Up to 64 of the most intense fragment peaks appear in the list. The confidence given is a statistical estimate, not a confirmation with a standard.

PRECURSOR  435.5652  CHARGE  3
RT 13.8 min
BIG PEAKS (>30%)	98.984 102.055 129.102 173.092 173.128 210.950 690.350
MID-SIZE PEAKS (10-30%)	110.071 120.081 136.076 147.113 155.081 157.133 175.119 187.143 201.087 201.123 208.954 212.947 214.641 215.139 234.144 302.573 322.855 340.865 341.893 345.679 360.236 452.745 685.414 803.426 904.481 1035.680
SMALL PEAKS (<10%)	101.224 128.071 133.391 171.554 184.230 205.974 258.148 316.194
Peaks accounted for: {"175.119": "y1", "360.236": "y3", "690.350": "y6", "345.679": "y6++", "803.426": "y7", "904.481": "y8", "452.745": "y8++", "201.087": "b2", "173.092": "a2", "102.055": "imm(E)"}
Rank 1: AESITITNDKGR (0.99)
PTMs: none
Calculated monoisotopic mass: 1303.6732 Da
Precursor error: +0.4 ppm
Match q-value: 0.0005
From protein: Endoplasmic reticulum chaperone BIP (ASPBRDRAFT_25437, A0A1L9V1X6)
Protein's organism: Aspergillus brasiliensis
Measured neutral mass: 1303.674 Da

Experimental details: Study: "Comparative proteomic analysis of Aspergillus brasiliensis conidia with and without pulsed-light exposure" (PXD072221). Sample: Aspergillus brasiliensis CBS 101740. Experimental condition: strain: CBS 101740; material: conidia; treatment: pulsed light; dose: 1.24 J/cm2. Peptides were produced with trypsin as the protease. MS/MS acquired on Q Exactive HF.